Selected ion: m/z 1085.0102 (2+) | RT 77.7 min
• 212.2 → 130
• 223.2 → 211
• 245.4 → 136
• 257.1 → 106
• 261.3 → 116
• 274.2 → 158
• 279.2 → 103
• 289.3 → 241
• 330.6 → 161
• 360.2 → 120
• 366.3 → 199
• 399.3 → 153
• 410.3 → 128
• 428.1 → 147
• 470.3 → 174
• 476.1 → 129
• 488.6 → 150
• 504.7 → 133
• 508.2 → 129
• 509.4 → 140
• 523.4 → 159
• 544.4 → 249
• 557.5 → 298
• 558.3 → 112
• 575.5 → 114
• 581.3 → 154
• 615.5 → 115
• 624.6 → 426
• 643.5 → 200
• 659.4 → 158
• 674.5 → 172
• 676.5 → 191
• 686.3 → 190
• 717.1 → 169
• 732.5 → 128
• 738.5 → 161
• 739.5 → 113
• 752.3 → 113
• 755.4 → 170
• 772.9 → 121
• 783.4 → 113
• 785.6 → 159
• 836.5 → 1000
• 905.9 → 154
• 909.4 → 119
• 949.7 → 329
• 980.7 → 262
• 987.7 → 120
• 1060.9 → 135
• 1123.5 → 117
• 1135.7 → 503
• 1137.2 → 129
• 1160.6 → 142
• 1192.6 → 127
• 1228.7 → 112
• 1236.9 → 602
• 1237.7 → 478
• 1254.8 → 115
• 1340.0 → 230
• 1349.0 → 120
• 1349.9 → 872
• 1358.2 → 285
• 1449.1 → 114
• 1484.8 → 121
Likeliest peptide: EQGSAM(+15.99)TVLTGELPDATGYGR, probability 0.90
Mods: oxidation on M6; Formula: C90H145N25O35S; Calculated monoisotopic mass: 2168.0056 Da; Explained intensity: 30%; Backbone bonds with an ion: 7 of 20; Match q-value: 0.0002; From protein: Bifunctional protein GlmU (glmU, Q9RW61); Neutral mass: 2168.006 Da; Residues the ladder does not order: E1-T7, G11-E12, P14-D15, A16-R21
Identified fragments:
624.6,y6
836.5,y8
949.7,y9
1135.7,y11
1236.9,y12
1349.9,y13
1449.1,y14

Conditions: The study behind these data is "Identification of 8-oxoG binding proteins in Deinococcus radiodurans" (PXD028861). The biological material was derived from Deinococcus radiodurans R1 = ATCC 13939 = DSM 20539. Conditions of this sample: strain: R1 (ATCC 13939); material: whole-cell lysate; genotype: wild type; treatment: 8-oxoG-modified RNA bait; medium: TGY; time: harvested at OD600 0.8; extract: RNA affinity pull-down eluate. The proteins had been digested by trypsin. Fragmentation method: HCD. Fragment tolerance: 0.5 m/z.